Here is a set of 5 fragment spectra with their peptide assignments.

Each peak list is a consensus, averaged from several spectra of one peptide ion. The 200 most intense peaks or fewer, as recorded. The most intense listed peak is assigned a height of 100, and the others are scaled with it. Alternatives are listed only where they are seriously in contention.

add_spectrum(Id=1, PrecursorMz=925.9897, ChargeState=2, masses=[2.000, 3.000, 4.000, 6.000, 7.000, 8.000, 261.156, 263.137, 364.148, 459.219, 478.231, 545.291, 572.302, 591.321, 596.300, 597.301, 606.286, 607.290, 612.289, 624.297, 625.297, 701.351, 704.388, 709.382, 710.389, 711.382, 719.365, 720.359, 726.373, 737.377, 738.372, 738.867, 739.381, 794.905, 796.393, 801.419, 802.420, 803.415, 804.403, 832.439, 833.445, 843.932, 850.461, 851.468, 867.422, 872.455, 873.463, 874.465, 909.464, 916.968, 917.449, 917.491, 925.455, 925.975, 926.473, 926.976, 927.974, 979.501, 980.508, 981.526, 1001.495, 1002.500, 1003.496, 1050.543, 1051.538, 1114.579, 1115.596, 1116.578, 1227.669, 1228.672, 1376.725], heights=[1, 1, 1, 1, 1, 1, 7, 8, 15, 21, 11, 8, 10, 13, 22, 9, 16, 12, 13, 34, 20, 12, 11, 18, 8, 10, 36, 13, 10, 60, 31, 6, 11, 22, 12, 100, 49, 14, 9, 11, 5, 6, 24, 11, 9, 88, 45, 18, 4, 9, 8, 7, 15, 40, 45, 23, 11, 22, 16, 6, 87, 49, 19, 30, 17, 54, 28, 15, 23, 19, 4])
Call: FLSEFLLEAPNAQIMK, 0.90
Marked peaks: b2 (261.156), internal SEF (364.148), b4-H2O (459.219), a5 (596.300), a5 M+1 (597.301), b5-H2O (606.286), b5-H2O M+1 (607.290), b5 (624.297), b5 M+1 (625.297), a6 (709.382), a6 M+1 (710.389), b6-H2O (719.365), b6-H2O M+1 (720.359), b6 (737.377), b6 M+1 (738.372), b6 M+2 (739.381), y7 (801.419), y7 M+1 (802.420), y7 M+2 (803.415), y15-NH3^2+ (843.932), b7 (850.461), b7 M+1 (851.468), y8 (872.455), y8 M+1 (873.463), y8 M+2 (874.465), prec-H2O^2+ (916.968), prec^2+ (925.975), prec^2+ M+1 (926.473), prec^2+ M+2 (926.976), b8 (979.501), b8 M+1 (980.508), b8 M+2 (981.526), y9 (1001.495), y9 M+1 (1002.500), y9 M+2 (1003.496), b9 (1050.543), b9 M+1 (1051.538), y10 (1114.579), y10 M+1 (1115.596), y11 (1227.669), y11 M+1 (1228.672)

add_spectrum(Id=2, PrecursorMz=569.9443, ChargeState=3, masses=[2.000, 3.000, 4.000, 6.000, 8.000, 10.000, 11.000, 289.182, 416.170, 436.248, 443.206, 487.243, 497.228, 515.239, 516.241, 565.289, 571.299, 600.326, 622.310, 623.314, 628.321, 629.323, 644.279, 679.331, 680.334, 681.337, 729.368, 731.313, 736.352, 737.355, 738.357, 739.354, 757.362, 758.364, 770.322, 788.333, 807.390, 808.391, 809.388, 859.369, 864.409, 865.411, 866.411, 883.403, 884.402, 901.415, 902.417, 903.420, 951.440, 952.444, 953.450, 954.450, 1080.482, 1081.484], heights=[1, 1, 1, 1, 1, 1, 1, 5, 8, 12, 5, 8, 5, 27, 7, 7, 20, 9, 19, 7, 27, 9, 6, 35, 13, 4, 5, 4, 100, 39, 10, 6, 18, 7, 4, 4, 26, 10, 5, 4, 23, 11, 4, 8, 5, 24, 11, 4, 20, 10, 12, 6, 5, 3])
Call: GKDDVIESGAGGGEFAAK, 0.99
Source protein: Aquaporin PIP2-1 (PIP2-1, Q84RL7)
Marked peaks: y3 (289.182), b4 (416.170), y4 (436.248), internal DDVI (443.206), a5 (487.243), b5-H2O (497.228), b5 (515.239), b5 M+1 (516.241), y5 (565.289), a6 (600.326), y6 (622.310), y6 M+1 (623.314), b6 (628.321), b6 M+1 (629.323), y7 (679.331), y7 M+1 (680.334), y7 M+2 (681.337), a7 (729.368), y8 (736.352), y8 M+1 (737.355), y8 M+2 (738.357), y8 M+3 (739.354), b7 (757.362), b7 M+1 (758.364), y9 (807.390), y9 M+1 (808.391), y9 M+2 (809.388), y10 (864.409), y10 M+1 (865.411), y10 M+2 (866.411), b9-H2O (883.403), b9-H2O M+1 (884.402), b9 (901.415), b9 M+1 (902.417), b9 M+2 (903.420), y11 (951.440), y11 M+1 (952.444), y11 M+2 (953.450), y11 M+3 (954.450), y12 (1080.482), y12 M+1 (1081.484)

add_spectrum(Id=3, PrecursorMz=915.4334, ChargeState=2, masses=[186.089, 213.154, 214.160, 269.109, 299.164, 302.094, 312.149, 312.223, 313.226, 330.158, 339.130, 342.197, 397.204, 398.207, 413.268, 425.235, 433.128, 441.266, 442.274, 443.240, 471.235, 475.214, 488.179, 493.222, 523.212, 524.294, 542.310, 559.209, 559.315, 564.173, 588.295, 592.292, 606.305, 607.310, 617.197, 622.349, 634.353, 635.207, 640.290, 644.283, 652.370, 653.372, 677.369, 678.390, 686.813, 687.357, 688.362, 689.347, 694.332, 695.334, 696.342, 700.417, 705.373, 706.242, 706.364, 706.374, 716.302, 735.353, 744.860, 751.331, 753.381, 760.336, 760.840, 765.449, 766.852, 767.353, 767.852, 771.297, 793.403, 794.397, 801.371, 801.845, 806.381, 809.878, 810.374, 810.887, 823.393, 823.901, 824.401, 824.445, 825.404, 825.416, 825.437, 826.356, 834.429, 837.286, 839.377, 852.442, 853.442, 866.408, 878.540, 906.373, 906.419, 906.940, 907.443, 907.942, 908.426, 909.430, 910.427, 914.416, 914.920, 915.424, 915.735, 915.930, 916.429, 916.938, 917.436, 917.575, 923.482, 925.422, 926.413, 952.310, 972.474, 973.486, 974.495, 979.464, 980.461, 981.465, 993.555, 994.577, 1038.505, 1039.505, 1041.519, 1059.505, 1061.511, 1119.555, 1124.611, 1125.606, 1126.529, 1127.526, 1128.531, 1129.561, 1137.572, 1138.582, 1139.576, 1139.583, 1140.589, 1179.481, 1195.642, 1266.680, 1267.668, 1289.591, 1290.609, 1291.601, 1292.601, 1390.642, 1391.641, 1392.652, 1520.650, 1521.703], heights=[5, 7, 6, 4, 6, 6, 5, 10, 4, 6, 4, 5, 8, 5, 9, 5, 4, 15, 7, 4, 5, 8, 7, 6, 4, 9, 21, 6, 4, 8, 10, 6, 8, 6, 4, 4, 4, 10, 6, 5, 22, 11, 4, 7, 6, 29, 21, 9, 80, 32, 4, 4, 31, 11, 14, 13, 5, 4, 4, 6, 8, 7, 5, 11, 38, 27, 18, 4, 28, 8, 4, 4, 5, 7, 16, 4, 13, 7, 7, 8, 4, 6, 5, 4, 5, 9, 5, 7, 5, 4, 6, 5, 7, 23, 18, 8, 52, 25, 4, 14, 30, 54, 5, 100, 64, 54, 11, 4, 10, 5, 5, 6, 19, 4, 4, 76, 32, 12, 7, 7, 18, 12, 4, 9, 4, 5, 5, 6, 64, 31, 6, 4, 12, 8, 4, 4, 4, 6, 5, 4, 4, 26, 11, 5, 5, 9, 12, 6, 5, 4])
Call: EGDMMAAMDIIPATVHK, 0.90
Marked peaks: b3 (302.094), b4 (433.128), b5 (564.173), b6-H2O (617.197), y6-H2O (634.353), b6 (635.207), y6 (652.370), y6 M+1 (653.372), b7 (706.242), y7 (765.449), b8 (837.286), y8 (878.540), prec-H2O^2+ (906.419), prec^2+ (915.424), prec^2+ M+1 (915.930), prec^2+ M+2 (916.429), prec^2+ M+3 (916.938), b9 (952.310), y9 (993.555), y10 (1124.611), y10 M+1 (1125.606), y11 (1195.642), y12 (1266.680), y12 M+1 (1267.668)

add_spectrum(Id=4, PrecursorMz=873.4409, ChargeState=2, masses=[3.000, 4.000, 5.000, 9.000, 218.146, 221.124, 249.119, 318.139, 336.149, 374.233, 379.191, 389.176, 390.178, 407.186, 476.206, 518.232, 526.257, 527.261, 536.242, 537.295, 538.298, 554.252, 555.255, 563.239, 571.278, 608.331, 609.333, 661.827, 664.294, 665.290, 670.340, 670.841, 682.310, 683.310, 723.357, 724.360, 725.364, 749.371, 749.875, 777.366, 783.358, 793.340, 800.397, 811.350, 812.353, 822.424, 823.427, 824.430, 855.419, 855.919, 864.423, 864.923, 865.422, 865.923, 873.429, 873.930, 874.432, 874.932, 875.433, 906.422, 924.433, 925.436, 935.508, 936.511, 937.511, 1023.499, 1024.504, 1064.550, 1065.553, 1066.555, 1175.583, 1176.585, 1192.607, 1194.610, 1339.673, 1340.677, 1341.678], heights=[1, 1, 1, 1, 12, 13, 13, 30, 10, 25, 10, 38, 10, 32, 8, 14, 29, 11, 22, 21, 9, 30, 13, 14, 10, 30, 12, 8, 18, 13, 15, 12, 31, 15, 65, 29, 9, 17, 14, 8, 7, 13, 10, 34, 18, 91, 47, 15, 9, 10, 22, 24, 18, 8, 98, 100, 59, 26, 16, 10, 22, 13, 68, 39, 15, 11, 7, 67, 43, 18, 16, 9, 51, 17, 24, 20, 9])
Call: FTSAFQEIVDAYGVAK, 0.99
Marked peaks: y2 (218.146), a2 (221.124), b2 (249.119), b3-H2O (318.139), b3 (336.149), y4 (374.233), a4 (379.191), b4-H2O (389.176), b4-H2O M+1 (390.178), b4 (407.186), internal AFQE (476.206), a5 (526.257), a5 M+1 (527.261), b5-H2O (536.242), y5 (537.295), y5 M+1 (538.298), b5 (554.252), b5 M+1 (555.255), y6 (608.331), y6 M+1 (609.333), y12-NH3^2+ (661.827), b6-H2O (664.294), b6-H2O M+1 (665.290), y12^2+ (670.340), y12^2+ M+1 (670.841), b6 (682.310), b6 M+1 (683.310), y7 (723.357), y7 M+1 (724.360), y7 M+2 (725.364), y14^2+ (749.371), y14^2+ M+1 (749.875), a7 (783.358), b7-H2O (793.340), b7 (811.350), b7 M+1 (812.353), y8 (822.424), y8 M+1 (823.427), y8 M+2 (824.430), prec-H2O^2+ (864.423), prec-H2O^2+ M+1 (864.923), prec-H2O^2+ M+2 (865.422), prec-H2O^2+ M+3 (865.923), prec^2+ (873.429), prec^2+ M+1 (873.930), prec^2+ M+2 (874.432), prec^2+ M+3 (874.932), b8-H2O (906.422), b8 (924.433), b8 M+1 (925.436), y9 (935.508), y9 M+1 (936.511), y9 M+2 (937.511), b9 (1023.499), b9 M+1 (1024.504), y10 (1064.550), y10 M+1 (1065.553), y10 M+2 (1066.555), y11-NH3 (1175.583), y11-NH3 M+1 (1176.585), y11 (1192.607), y12 (1339.673), y12 M+1 (1340.677), y12 M+2 (1341.678)

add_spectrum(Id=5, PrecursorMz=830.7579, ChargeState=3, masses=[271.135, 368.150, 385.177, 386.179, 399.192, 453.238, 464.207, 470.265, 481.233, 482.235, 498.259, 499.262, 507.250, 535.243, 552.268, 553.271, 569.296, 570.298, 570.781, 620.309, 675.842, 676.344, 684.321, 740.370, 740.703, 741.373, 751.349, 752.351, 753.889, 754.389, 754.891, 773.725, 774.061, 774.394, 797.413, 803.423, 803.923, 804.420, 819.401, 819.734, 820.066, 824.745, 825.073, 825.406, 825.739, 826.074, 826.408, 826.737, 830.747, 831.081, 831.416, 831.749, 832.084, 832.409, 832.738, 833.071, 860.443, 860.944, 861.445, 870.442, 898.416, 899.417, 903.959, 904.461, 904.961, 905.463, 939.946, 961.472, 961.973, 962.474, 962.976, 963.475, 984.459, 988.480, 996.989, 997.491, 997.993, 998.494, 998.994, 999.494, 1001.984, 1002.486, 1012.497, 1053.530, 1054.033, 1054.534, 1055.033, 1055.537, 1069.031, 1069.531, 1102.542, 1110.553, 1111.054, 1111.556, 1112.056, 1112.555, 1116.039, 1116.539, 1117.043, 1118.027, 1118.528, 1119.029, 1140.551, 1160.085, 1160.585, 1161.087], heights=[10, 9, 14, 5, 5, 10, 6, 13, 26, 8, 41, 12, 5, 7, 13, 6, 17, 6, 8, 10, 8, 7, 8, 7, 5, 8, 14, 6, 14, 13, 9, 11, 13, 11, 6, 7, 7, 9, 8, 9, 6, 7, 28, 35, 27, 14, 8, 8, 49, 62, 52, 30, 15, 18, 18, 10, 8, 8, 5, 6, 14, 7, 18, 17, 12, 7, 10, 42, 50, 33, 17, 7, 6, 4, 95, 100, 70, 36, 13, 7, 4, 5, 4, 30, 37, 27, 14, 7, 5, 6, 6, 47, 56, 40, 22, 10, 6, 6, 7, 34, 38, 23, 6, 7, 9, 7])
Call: GNVNLADSNVRPLEIFMC[Carbamidomethyl]SVVR, 0.99
Marked peaks: b3 (271.135), b4-NH3 (368.150), b4 (385.177), b4 M+1 (386.179), a5 (470.265), b5-NH3 (481.233), b5-NH3 M+1 (482.235), b5 (498.259), b5 M+1 (499.262), b6-NH3 (552.268), b6-NH3 M+1 (553.271), b6 (569.296), b6 M+1 (570.298), b11^2+ (570.781), y5 (620.309), b7 (684.321), b14^2+ (740.370), y19^3+ (740.703), y6 (751.349), y6 M+1 (752.351), y12^2+ (753.889), y12^2+ M+1 (754.389), y12^2+ M+2 (754.891), y20^3+ (773.725), y20^3+ M+1 (774.061), y20^3+ M+2 (774.394), y13^2+ (803.423), y13^2+ M+1 (803.923), y13^2+ M+2 (804.420), prec-H2O^3+ (824.745), prec-NH3^3+ (825.073), prec-NH3^3+ M+1 (825.406), prec-NH3^3+ M+2 (825.739), prec-NH3^3+ M+3 (826.074), prec^3+ (830.747), prec^3+ M+1 (831.081), prec^3+ M+2 (831.416), prec^3+ M+3 (831.749), y14^2+ (860.443), y14^2+ M+1 (860.944), y14^2+ M+2 (861.445), b16^2+ (870.442), y7 (898.416), y7 M+1 (899.417), y15^2+ (903.959), y15^2+ M+1 (904.461), y15^2+ M+2 (904.961), y15^2+ M+3 (905.463), y16^2+ (961.472), y16^2+ M+1 (961.973), y16^2+ M+2 (962.474), y16^2+ M+3 (962.976), b10 (984.459), y17-NH3^2+ (988.480), y17^2+ (996.989), y17^2+ M+1 (997.491), y17^2+ M+2 (997.993), y17^2+ M+3 (998.494), y18^2+ (1053.530), y18^2+ M+1 (1054.033), y18^2+ M+2 (1054.534), y18^2+ M+3 (1055.033), y19^2+ (1110.553), y19^2+ M+1 (1111.054), y19^2+ M+2 (1111.556), y19^2+ M+3 (1112.056), a11 (1112.555), b11 (1140.551), y20^2+ (1160.085), y20^2+ M+1 (1160.585), y20^2+ M+2 (1161.087)

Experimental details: Species: Zea mays. The spectra were recorded with CID fragmentation.